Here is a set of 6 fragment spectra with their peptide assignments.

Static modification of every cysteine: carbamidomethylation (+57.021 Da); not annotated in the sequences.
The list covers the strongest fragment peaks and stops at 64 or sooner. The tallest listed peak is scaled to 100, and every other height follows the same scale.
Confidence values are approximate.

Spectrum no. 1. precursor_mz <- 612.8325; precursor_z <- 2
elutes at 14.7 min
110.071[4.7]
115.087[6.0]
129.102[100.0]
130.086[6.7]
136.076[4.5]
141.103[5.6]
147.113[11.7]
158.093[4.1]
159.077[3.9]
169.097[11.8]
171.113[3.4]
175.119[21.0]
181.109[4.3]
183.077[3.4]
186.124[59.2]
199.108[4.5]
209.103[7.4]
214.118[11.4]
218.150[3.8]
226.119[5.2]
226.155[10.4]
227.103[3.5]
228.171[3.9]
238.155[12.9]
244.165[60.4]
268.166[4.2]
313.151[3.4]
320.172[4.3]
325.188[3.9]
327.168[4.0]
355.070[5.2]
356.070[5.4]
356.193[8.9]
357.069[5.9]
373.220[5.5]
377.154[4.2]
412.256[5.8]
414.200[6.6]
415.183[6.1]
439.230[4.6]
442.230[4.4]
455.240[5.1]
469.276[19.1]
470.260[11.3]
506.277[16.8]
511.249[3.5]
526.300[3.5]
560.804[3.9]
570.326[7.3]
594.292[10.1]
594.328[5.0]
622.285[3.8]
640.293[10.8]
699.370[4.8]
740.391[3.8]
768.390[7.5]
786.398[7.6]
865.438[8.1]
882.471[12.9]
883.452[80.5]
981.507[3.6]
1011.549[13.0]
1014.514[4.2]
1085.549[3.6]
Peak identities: 147.113 y1 +K, 244.165 y2 +P, 469.276 y4 +PQ, 570.326 y5 +T, 699.370 y6 +Q(deam), 786.398 y7 +S, 883.452 y8 +P, 442.230 y8^2, 1011.549 y9 +K, 506.277 y9^2, 214.118 b2 +NV, 526.300 b5 +KPS, 981.507 b9, 129.102 y1-H2O, 130.086 y1-NH3, 226.155 y2-H2O, 768.390 y7-H2O, 865.438 y8-H2O, 325.188 b3-NH3, 186.124 a2, 171.113 internal TP-CO, 199.108 internal TP, 226.119 internal PQ, 228.171 internal VK, 327.168 internal TPQ, 412.256 internal VKPS, 415.183 internal PSQ(deam)T, 640.293 internal PSQ(deam)TPQ
Rank 1: NVKPSQ(deam)TPQPK, probability 98%
Calculated mass: 1223.6510 Da | Bond coverage: 8 of 10

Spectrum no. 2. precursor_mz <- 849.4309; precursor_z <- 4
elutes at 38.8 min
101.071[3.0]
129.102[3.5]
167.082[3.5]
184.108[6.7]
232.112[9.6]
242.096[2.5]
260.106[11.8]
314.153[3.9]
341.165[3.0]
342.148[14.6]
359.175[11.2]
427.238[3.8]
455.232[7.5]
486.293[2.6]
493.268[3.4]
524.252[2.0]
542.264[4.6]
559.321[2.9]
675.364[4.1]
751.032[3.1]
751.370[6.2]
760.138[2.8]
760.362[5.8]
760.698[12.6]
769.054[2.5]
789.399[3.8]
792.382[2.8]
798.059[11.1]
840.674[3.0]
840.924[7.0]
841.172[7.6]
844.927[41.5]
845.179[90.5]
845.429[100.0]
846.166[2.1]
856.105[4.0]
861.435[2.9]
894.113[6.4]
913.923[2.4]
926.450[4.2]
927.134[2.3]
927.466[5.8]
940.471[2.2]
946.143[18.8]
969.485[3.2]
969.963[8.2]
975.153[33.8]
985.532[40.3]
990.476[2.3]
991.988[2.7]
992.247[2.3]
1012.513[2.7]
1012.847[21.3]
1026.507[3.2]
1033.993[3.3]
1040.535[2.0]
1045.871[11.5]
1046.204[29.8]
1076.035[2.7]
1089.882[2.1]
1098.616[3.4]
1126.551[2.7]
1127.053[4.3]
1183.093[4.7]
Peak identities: 559.321 y5, 985.532 y9, 493.268 y9^2, 1098.616 y10 +L, 675.364 y12^2 +NH, 861.435 y15^2 +WAD, 990.476 y17^2 +EE, 1033.993 y18^2 +S, 1126.551 y20^2 +GK, 751.370 y20^3, 1183.093 y21^2 +L, 894.113 y24^3 +DTV, 927.134 y25^3 +V, 975.153 y27^3 +SG, 1012.847 y28^3 +L, 1045.871 y29^3 +V, 260.106 b2 +QM, 359.175 b3 +V, 242.096 b2-H2O, 341.165 b3-H2O, 342.148 b3-NH3, 455.232 b4-NH3, 542.264 b5-NH3, 1012.513 b10-H2O, 101.071 a1, 232.112 a2, 844.927 prec-H2O^4, 845.179 prec-NH3^4, 845.429 prec-NH3^4 iso1, 927.466 y25^3 iso1, 1046.204 y29^3 iso1, 1127.053 y20^2 iso1
Rank 1: QMVLSGVDTVLGKSEEWADNHLPLTDAELAR, probability 90%
Calculated mass: 3393.6875 Da | Bond coverage: 14 of 30

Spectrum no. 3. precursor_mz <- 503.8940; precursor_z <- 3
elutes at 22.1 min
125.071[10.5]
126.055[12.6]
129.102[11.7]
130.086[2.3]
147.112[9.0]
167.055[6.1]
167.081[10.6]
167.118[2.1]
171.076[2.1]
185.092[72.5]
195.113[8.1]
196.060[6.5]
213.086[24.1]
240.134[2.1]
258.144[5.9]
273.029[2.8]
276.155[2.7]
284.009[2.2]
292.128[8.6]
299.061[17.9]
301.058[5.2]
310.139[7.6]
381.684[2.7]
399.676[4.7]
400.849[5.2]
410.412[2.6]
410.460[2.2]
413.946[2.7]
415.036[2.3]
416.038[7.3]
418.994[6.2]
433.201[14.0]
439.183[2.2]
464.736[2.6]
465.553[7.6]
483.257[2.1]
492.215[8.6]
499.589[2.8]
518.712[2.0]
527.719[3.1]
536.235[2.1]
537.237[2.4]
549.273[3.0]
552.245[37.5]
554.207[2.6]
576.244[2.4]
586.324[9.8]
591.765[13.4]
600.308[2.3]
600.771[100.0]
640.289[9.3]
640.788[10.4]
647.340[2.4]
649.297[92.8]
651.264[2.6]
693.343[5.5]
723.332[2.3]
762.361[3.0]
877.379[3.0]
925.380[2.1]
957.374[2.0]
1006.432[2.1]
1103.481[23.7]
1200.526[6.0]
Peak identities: 147.112 y1 +K, 276.155 y2 +E, 647.340 y5 +ENK, 762.361 y6 +D, 381.684 y6^2, 877.379 y7 +D, 1006.432 y8 +E, 1103.481 y9 +P, 552.245 y9^2, 1200.526 y10 +P, 600.771 y10^2, 400.849 y10^3, 649.297 y11^2 +P, 433.201 y11^3, 465.553 y12^3 +P, 213.086 b2 +DP, 310.139 b3 +P, 129.102 y1-H2O, 130.086 y1-NH3, 258.144 y2-H2O, 591.765 y10-H2O^2, 640.289 y11-H2O^2, 640.788 y11-NH3^2, 292.128 b3-H2O, 185.092 a2, 167.118 internal PP-CO, 195.113 internal PP, 439.183 internal PPED, 536.235 internal PPPED, 554.207 internal PPEDD, 651.264 internal PPPEDD
Rank 1: DPPPPEDDENKEK, probability 99%
Calculated mass: 1508.6631 Da | Bond coverage: 10 of 12

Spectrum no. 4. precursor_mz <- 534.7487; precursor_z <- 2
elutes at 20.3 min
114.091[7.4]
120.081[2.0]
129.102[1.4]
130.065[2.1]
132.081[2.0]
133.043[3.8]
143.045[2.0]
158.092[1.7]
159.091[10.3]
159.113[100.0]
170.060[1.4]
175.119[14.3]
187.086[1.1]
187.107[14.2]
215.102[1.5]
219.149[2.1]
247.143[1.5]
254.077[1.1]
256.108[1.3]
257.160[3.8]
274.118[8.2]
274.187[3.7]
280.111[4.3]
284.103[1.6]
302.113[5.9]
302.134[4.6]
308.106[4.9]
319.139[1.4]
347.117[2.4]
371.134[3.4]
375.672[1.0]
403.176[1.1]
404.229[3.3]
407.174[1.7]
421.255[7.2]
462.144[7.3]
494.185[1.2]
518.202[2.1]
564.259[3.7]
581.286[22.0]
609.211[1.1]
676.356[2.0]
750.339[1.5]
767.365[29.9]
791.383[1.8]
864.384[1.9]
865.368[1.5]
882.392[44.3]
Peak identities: 175.119 y1 +R, 274.187 y2 +V, 421.255 y3 +F, 581.286 y4 +C, 767.365 y5 +W, 882.392 y6 +D, 187.107 b2 +SV, 302.134 b3 +D, 158.092 y1-NH3, 257.160 y2-NH3, 404.229 y3-NH3, 564.259 y4-NH3, 750.339 y5-NH3, 375.672 y5-NH3^2, 864.384 y6-H2O, 865.368 y6-NH3, 159.113 a2, 215.102 internal VD, 219.149 internal FV-CO, 247.143 internal FV, 274.118 internal DW-CO, 280.111 internal CF-CO, 302.113 internal DW, 308.106 internal CF, 347.117 internal WC, 407.174 internal CFV, 462.144 internal DWC, 494.185 internal WCF, 609.211 internal DWCF, 120.081 immonium F, 133.043 immonium C(cam), 159.091 immonium W
Rank 1: SVDWCFVR, probability 99%
Calculated mass: 1067.4859 Da | Bond coverage: 6 of 7

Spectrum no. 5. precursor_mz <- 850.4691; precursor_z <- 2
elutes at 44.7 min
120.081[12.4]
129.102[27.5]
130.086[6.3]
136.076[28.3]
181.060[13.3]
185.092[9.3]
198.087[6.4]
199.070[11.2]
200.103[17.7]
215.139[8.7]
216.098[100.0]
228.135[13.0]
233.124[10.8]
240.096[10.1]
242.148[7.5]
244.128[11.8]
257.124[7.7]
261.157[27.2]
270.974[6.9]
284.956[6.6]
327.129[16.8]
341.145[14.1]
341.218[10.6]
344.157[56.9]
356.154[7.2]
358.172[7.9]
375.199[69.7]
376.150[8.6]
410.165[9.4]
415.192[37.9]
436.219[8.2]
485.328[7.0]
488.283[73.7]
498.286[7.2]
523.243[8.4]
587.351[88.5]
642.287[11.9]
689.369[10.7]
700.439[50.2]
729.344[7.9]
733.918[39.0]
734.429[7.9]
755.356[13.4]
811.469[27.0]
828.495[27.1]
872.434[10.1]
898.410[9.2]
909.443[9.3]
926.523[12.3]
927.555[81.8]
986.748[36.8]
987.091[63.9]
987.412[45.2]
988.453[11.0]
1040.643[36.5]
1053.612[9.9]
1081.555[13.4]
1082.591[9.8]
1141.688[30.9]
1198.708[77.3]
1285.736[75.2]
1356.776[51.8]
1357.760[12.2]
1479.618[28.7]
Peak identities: 261.157 y2 +NK, 375.199 y3 +N, 488.283 y4 +I, 587.351 y5 +V, 700.439 y6 +I, 828.495 y7 +Q, 927.555 y8 +V, 1040.643 y9 +I, 1141.688 y10 +T, 1198.708 y11 +G, 1285.736 y12 +S, 1356.776 y13 +A, 216.098 b2 +SQ, 344.157 b3 +Q, 415.192 b4 +A, 872.434 b9, 129.102 y1-H2O, 130.086 y1-NH3, 244.128 y2-NH3, 358.172 y3-NH3, 811.469 y7-NH3, 733.918 y14-H2O^2, 198.087 b2-H2O, 199.070 b2-NH3, 327.129 b3-NH3, 642.287 b7-H2O, 755.356 b8-H2O, 200.103 internal QA, 215.139 internal TI, 228.135 internal VQ, 242.148 internal QI, 257.124 internal QQ, 341.218 internal IVQ
Rank 1: SQQASGTIVQIVINNK, probability 99%
Calculated mass: 1698.9264 Da | Bond coverage: 13 of 15

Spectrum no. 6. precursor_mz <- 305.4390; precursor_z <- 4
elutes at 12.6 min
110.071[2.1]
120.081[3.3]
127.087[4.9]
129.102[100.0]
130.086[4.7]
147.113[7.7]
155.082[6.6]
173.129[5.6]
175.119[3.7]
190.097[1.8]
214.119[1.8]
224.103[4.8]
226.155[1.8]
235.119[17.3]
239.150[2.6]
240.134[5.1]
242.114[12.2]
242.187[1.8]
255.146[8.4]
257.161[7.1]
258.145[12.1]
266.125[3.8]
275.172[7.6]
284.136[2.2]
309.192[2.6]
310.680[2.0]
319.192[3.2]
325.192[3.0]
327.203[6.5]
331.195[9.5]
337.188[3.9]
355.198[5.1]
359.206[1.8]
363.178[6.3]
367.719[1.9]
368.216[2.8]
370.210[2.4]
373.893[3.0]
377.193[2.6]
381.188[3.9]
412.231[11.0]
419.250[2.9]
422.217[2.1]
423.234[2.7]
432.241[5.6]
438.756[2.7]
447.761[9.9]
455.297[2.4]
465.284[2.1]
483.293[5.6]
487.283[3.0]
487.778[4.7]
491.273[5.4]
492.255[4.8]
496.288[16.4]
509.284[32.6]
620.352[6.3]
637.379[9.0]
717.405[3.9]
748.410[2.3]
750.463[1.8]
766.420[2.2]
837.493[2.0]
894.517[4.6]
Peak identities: 147.113 y1 +K, 275.172 y2 +Q, 412.231 y3 +H, 509.284 y4 +P, 255.146 y4^2, 637.379 y5 +K, 319.192 y5^2, 750.463 y6 +I, 837.493 y7 +S, 419.250 y7^2, 894.517 y8 +G, 447.761 y8^2, 496.288 y9^2 +P, 331.195 y9^3, 373.893 y10^3 +K, 129.102 y1-H2O, 130.086 y1-NH3, 257.161 y2-H2O, 258.145 y2-NH3, 491.273 y4-H2O, 492.255 y4-NH3, 620.352 y5-NH3, 310.680 y5-NH3^2, 438.756 y8-H2O^2, 487.283 y9-H2O^2, 487.778 y9-NH3^2, 224.103 internal PGS-H2O, 242.114 internal PGS, 355.198 internal PGSI, 363.178 internal PHQ, 370.210 internal KPGS, 483.293 internal PGSIK, 110.071 immonium H
Rank 1: VKPGSIKPHQK, probability 99%
Calculated mass: 1217.7244 Da | Bond coverage: 10 of 10

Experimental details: This sample is of Homo sapiens origin. MS2 fragmentation method: HCD.